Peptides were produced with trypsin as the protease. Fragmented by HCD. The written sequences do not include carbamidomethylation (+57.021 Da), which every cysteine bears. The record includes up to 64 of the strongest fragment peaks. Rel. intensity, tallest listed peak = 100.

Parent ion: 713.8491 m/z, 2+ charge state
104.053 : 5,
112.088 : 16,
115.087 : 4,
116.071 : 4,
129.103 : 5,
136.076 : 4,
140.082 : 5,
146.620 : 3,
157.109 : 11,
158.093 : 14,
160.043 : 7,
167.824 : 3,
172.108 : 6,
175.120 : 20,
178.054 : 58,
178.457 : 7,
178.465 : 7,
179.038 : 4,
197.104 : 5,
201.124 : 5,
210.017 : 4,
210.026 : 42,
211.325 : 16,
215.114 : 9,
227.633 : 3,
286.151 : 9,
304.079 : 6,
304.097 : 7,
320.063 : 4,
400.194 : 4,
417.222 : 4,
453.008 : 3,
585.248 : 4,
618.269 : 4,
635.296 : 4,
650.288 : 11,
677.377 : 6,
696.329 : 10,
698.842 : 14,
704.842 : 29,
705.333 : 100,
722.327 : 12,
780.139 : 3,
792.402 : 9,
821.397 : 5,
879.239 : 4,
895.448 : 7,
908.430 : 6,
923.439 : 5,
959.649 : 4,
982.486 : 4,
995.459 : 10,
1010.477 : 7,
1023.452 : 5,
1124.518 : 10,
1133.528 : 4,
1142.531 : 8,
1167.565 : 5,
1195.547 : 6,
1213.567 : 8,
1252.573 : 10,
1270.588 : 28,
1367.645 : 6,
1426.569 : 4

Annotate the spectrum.
175.120,y1
417.222,y5
635.296,y7
722.327,y8
821.397,y9
908.430,y10
995.459,y11
1142.531,y12
1213.567,y13
1270.588,y14
792.402,b8
923.439,b9
1010.477,b10
1124.518,b12
1195.547,b13
1252.573,b14
157.109,y1-H2O
158.093,y1-NH3
215.114,y2-NH3
286.151,y3-NH3
400.194,y5-NH3
618.269,y7-NH3
197.104,b2-NH3
895.448,a9
982.486,a10
1167.565,a13
704.842,precursor-H2O(2+)
705.333,precursor-NH3(2+)
104.053,immonium M
112.088,immonium R-NH3

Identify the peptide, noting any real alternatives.
RGAFSSVSMSGGAGR [near certain]

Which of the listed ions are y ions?
y1, y5, y7, y8, y9, y10, y11, y12, y13 and y14.